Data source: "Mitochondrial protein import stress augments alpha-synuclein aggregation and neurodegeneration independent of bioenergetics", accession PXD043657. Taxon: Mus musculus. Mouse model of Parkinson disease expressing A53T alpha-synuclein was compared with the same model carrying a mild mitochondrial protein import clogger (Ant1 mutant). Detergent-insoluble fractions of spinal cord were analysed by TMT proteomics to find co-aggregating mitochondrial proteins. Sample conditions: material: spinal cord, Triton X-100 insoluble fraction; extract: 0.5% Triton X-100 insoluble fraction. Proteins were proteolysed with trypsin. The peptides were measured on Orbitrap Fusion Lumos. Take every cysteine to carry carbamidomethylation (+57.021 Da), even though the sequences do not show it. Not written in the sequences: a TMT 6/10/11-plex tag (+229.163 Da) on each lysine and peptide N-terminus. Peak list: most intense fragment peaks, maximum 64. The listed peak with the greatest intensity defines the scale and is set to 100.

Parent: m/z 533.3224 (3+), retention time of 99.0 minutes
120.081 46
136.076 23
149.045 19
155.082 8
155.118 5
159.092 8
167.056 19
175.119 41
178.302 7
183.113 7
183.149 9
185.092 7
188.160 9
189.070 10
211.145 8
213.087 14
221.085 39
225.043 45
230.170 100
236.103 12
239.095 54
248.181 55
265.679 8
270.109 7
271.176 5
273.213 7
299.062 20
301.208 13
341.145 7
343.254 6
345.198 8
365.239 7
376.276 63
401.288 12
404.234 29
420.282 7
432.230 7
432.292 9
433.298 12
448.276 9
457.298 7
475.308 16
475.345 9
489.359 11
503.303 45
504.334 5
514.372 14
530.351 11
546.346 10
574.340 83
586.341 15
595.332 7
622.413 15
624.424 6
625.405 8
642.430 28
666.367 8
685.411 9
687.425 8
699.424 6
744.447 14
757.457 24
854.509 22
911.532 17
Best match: SSVALGPDQILLR
ID confidence: 0.99
Alternative assignments: none
Mods: only the fixed ones
Elemental formula: C68[13C]4H125N18[15N]O21
Calculated monoisotopic mass: 1596.9402 Da
Error: +3.2 ppm
Intensity explained: 42%
Cleavages seen: 10 of 12
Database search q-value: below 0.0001
Taxon: Mus musculus
Observed mass: 1596.945 Da
Order not fixed by the main ion series: S1-S2
Fragment ions:
175.119 → y1
230.170 → cleaved tag
270.109 → int(GPD)
271.176 → y2-NH3
341.145 → int(PDQ)
401.288 → y3
404.234 → b2
475.308 → a3
503.303 → b3
514.372 → y4
546.346 → a4
574.340 → b4
625.405 → y5-NH3
642.430 → y5
687.425 → b5
744.447 → b6
757.457 → y6
854.509 → y7
911.532 → y8